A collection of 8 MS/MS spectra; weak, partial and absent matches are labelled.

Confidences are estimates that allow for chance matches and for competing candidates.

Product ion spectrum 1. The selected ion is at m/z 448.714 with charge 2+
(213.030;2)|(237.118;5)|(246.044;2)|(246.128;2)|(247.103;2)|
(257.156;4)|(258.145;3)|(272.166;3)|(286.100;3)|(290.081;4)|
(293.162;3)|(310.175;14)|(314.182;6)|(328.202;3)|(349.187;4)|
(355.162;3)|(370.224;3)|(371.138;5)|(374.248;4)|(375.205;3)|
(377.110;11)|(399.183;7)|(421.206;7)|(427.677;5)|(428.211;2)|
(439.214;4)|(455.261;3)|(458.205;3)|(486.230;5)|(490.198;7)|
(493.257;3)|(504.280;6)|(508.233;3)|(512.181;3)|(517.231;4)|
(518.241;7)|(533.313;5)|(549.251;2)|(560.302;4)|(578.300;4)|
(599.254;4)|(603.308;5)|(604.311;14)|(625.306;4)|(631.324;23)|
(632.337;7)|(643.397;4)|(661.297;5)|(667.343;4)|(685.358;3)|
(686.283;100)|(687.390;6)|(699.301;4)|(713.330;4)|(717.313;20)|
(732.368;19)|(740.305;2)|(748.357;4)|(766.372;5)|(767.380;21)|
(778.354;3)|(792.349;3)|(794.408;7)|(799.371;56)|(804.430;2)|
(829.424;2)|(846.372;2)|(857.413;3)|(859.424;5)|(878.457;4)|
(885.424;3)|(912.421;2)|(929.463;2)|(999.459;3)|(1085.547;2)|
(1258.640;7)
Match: PLSC[Carbamidomethyl]EYK
Confidence in the match: near certain, 98%
Also possible: none close
Modified residues: carbamidomethylation on C4
Explained intensity: 38%
Species: Homo sapiens
Stretches of unproven order: Y6-K7
Annotation: 310.175 (y2), 377.110 (SC[Carbamidomethyl]E internal), 421.206 (y3-H2O), 439.214 (y3), 458.205 (b4), 490.198 (LSC[Carbamidomethyl]E internal), 599.254 (y4), 686.283 (y5), 799.371 (y6)

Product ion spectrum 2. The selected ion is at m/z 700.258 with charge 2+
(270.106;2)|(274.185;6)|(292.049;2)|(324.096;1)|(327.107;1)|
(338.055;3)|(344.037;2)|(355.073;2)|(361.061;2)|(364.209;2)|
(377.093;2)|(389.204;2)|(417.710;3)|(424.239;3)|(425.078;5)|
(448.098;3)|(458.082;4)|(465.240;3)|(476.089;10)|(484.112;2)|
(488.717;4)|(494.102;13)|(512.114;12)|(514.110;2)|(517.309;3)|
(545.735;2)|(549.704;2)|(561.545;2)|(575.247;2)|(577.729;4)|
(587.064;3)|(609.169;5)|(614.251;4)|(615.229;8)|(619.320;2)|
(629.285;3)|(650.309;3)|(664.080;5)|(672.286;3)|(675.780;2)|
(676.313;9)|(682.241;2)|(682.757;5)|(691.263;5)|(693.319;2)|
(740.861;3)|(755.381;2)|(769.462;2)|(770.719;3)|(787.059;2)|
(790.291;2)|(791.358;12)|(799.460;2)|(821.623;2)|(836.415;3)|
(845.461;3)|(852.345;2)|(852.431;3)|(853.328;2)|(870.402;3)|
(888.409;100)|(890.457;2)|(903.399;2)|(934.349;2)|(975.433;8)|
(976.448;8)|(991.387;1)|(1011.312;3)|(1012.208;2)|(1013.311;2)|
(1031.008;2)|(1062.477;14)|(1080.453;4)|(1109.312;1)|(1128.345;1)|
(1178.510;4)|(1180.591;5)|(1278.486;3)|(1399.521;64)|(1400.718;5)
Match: C[Cysteinyl]DSSPDSAEDVR
Confidence in the match: very likely, 85%
Also possible: none close
Modified residues: cysteinylation on C1
Explained intensity: 58%
Stretches of unproven order: C1-D2, D6-E9, V11-R12
Annotation: 274.185 (y2), 425.078 (b3), 494.102 (b4-H2O), 512.114 (b4), 609.169 (b5), 615.229 (PDSAED internal), 691.263 (p-H2O^2), 791.358 (y7), 870.402 (y8-H2O), 888.409 (y8), 975.433 (y9), 1011.312 (b9), 1062.477 (y10), 1399.521 (p)

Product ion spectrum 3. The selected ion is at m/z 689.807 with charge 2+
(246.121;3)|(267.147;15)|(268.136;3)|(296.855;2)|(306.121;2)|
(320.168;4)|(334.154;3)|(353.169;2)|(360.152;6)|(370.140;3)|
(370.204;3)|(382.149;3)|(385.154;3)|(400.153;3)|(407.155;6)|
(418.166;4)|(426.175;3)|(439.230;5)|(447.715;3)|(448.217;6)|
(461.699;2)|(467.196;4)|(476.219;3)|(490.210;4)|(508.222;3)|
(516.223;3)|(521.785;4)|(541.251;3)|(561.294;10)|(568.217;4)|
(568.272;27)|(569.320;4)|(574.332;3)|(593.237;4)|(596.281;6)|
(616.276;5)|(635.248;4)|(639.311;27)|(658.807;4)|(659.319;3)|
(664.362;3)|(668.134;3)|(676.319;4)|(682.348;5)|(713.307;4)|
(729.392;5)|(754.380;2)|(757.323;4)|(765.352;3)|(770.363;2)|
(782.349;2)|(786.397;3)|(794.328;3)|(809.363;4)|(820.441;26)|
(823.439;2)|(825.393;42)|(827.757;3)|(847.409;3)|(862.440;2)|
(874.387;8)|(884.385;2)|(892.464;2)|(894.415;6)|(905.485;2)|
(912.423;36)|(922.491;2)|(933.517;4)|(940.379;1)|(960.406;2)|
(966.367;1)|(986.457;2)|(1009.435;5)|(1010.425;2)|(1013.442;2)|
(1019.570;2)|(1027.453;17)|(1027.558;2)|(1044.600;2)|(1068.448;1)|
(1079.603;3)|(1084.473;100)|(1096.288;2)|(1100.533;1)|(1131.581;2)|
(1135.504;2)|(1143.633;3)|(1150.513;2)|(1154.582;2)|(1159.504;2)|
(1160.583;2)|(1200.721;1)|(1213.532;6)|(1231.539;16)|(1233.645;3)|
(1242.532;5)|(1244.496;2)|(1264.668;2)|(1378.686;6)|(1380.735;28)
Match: FFGN[Deamidated]SWAETYR
Confidence in the match: near certain, 99%
Also possible: none close
Modified residues: deamidation on N4
Explained intensity: 53%
Species: Homo sapiens
Stretches of unproven order: T9-R11
Annotation: 267.147 (a2), 334.154 (b3-H2O), 407.155 (FGN[Deamidated]S internal), 439.230 (y3), 447.715 (y7-H2O^2), 467.196 (b4), 568.272 (y4), 616.276 (y10^2), 639.311 (y5), 794.328 (b7-NH3), 825.393 (y6), 894.415 (y7-H2O), 912.423 (y7), 940.379 (b8), 1009.435 (y8-H2O), 1010.425 (y8-NH3), 1027.453 (y8), 1084.473 (y9), 1213.532 (y10-H2O), 1231.539 (y10)

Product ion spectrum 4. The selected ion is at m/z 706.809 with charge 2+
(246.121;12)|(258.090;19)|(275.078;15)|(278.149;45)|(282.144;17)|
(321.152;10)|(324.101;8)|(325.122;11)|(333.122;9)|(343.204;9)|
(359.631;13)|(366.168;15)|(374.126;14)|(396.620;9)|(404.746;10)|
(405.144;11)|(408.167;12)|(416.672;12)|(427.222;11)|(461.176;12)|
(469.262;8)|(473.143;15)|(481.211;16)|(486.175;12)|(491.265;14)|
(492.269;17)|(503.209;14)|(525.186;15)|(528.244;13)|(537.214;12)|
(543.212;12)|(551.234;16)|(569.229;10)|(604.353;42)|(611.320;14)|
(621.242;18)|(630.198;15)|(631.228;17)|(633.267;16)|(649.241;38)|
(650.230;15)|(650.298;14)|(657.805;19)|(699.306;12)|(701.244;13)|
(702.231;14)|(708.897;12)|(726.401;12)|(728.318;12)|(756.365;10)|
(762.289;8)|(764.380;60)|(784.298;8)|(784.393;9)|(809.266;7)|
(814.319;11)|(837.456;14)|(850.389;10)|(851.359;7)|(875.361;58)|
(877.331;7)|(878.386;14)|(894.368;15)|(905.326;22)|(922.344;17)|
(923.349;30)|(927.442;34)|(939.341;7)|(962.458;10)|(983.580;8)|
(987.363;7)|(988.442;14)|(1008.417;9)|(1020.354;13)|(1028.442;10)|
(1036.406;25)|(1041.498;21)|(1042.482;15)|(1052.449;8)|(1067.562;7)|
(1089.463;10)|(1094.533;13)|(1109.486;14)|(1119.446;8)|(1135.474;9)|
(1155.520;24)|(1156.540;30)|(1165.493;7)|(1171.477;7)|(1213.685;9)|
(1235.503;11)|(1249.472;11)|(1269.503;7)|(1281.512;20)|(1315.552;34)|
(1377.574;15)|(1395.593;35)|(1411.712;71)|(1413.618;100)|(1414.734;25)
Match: PC[Carbamidomethyl]NNYC[Carbamidomethyl]LNVMK
Confidence in the match: near certain, 99%
Also possible: none close
Modified residues: carbamidomethylation on C2 and carbamidomethylation on C6
Explained intensity: 28%
Species: Homo sapiens
Stretches of unproven order: M10-K11
Annotation: 258.090 (b2), 278.149 (y2), 486.175 (b4), 491.265 (y4), 604.353 (y5), 621.242 (a5), 631.228 (b5-H2O), 649.241 (b5), 764.380 (y6), 809.266 (b6), 905.326 (b7-NH3), 922.344 (b7), 927.442 (y7), 1036.406 (b8), 1041.498 (y8), 1135.474 (b9), 1155.520 (y9), 1249.472 (b10-NH3), 1315.552 (y10)

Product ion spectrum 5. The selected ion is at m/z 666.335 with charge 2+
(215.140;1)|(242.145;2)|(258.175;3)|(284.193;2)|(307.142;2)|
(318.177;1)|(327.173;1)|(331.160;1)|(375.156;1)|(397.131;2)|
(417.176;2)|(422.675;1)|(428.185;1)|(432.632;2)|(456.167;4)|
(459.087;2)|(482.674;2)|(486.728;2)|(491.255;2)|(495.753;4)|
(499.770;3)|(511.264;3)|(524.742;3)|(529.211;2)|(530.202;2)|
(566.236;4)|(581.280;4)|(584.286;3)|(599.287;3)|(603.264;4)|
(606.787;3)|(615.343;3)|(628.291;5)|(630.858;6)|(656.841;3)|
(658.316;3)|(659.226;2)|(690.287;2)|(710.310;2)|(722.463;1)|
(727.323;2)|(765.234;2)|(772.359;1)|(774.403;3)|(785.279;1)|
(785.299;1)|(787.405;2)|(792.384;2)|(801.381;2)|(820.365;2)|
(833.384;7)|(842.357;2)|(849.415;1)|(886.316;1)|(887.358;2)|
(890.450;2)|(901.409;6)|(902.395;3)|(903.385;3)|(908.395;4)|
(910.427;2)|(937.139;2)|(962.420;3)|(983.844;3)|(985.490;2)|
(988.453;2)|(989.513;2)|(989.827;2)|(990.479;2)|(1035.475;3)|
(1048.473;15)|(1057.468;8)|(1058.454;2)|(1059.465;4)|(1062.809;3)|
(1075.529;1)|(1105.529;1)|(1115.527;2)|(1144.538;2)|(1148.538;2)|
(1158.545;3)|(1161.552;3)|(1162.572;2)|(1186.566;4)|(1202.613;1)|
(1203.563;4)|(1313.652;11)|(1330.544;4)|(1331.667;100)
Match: AVLFC[Carbamidomethyl]LSEDKK, carrying a sodium ion in place of a proton (+21.982 Da) at an undetermined site
Confidence in the match: very likely, 90%
Also possible: none close
Species: Homo sapiens
Annotation: 284.193 (b3), 524.742 (y8^2), 581.280 (y9^2), 584.286 (b10-H2O^2), 628.291 (y5), 901.409 (y7), 1048.473 (y8), 1057.468 (b9), 1144.538 (y9-NH3), 1161.552 (y9), 1331.667 (p)

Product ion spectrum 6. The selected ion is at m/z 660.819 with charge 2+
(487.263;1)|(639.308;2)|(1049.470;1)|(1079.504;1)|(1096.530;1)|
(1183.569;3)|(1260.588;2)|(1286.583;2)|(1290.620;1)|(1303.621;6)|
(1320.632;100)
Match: HSIFTPETNPR plus a sodium ion in place of a proton (+21.982 Da), site not determined
Confidence in the match: toss-up, 40%
Also possible: none close
Annotation: 487.263 (y4), 1049.470 (b9), 1079.504 (y9-NH3), 1096.530 (y9), 1183.569 (y10), 1320.632 (p)

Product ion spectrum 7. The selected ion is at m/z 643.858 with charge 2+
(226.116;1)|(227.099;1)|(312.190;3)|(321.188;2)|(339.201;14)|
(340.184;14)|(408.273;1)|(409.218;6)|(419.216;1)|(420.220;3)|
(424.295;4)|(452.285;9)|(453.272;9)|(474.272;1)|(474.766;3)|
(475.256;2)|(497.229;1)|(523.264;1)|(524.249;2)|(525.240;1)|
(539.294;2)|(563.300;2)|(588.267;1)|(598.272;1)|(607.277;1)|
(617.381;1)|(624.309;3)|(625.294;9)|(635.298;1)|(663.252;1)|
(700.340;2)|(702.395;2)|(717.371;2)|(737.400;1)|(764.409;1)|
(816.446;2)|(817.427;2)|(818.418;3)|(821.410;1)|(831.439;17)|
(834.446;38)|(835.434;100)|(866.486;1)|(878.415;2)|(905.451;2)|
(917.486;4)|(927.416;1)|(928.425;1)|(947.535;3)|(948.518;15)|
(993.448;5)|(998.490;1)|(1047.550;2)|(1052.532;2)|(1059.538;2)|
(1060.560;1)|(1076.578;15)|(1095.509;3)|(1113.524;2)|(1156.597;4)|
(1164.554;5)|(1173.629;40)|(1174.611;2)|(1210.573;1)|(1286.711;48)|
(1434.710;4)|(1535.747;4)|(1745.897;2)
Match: LPQLPITN[Deamidated]FSR
Confidence in the match: likely, 80%
Also possible: LPQ[Deamidated]LPITNFSR (long shot, 10%)
Species: Homo sapiens
Annotation (top candidate): 312.190 (PIT internal), 321.188 (b3-H2O), 339.201 (b3), 409.218 (y3), 424.295 (a4), 452.285 (b4), 474.766 (y8^2), 524.249 (y4), 607.277 (y5-H2O), 625.294 (y5), 817.427 (y7-H2O), 818.418 (y7-NH3), 835.434 (y7), 948.518 (y8), 1059.538 (y9-NH3), 1076.578 (y9), 1156.597 (y10-NH3), 1173.629 (y10), 1286.711 (p)

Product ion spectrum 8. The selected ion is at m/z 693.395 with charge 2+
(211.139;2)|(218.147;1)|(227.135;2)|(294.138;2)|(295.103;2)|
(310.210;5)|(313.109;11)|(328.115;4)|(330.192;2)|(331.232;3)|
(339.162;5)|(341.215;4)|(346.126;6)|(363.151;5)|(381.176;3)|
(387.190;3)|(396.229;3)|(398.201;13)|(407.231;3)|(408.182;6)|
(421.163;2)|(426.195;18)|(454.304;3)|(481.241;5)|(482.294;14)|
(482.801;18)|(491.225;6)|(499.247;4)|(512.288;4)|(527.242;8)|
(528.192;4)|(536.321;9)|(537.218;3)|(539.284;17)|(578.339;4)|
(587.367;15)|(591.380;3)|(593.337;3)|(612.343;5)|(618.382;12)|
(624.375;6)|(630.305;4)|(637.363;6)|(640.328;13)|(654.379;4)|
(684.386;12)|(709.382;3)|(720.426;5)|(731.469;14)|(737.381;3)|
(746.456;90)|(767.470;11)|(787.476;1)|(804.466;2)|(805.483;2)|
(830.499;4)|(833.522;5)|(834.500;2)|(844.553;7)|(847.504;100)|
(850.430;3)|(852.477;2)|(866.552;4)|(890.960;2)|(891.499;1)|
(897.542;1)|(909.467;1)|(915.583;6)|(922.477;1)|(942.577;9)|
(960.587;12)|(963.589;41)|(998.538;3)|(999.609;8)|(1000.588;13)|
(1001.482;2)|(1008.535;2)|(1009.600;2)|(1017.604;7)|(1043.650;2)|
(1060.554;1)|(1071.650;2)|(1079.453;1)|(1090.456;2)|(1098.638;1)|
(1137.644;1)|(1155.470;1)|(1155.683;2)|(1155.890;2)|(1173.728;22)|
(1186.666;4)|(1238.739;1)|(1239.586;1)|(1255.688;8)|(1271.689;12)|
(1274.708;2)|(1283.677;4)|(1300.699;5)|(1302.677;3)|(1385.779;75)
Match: LSD[Dehydrated]AGITPLFLTR
Confidence in the match: toss-up, 60%
Also possible: LS[Dehydrated]DAGITPLFLTR (long shot, 25%)
Species: Homo sapiens
Annotation (top candidate): 398.201 (a5), 408.182 (b5-H2O), 426.195 (b5), 536.321 (y4), 539.284 (b6), 593.337 (y11^2), 640.328 (b7), 684.386 (p-H2O^2), 737.381 (b8), 746.456 (y6), 847.504 (y7), 942.577 (y8-H2O), 960.587 (y8), 999.609 (y9-H2O), 1000.588 (y9-NH3), 1017.604 (y9), 1255.688 (y12-NH3), 1385.779 (p)

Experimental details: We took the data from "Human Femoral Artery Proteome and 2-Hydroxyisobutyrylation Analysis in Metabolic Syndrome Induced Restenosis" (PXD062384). The sample under study is from Homo sapiens. The digesting enzyme was trypsin. MS/MS acquired on timsTOF Pro. These are deconvoluted peaks, so an ion of higher charge, the precursor included, can appear at its 1+ m/z.